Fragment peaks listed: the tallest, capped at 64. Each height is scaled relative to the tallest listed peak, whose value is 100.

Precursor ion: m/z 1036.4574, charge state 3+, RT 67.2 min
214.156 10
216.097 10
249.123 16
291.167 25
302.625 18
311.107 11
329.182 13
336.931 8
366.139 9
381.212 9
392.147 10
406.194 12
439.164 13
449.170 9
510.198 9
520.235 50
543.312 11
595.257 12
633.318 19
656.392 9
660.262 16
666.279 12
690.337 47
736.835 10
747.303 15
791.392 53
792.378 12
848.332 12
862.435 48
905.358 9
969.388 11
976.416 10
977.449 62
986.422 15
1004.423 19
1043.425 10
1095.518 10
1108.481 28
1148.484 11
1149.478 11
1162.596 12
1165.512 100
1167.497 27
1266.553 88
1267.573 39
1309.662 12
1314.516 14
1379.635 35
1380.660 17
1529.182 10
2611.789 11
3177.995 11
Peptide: FEDGPNSTGVYM(ox)QASQLTGMDATGINDGSK
Match confidence: very high
Runners-up: none
Modified residues: oxidation on M12 | Formula: C128H199N35O51S2 | Monoisotopic mass: 3106.3496 Da | Error: +0.3 ppm | Matched intensity: 75% | Source protein: Cholesterol oxidase (ASPBRDRAFT_204420, A0A1L9URA2)
Assignments:
216.097: SQ internal
249.123: a2+
291.167: y3+
311.107: YM(ox) internal
329.182: SQL internal
392.147: b3+
406.194: y4+
439.164: YM(ox)Q internal
449.170: b4+
510.198: YM(ox)QA internal
520.235: y5+
633.318: y6+
660.262: b6+
690.337: y7+
747.303: b7+
791.392: y8+
848.332: b8+
862.435: y9+
905.358: b9+
977.449: y10+
986.422: b10-H2O+
1004.423: b10+
1108.481: y11+
1148.484: y12-NH3+
1149.478: b11-H2O+
1165.512: y12+
1167.497: b11+
1266.553: y13+
1314.516: b12+
1379.635: y14+

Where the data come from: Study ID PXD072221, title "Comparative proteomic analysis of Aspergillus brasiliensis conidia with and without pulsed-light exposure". Organism(s): Aspergillus brasiliensis CBS 101740. The protein sample was treated with trypsin for digestion. Measurements were performed with Q Exactive HF as the instrument.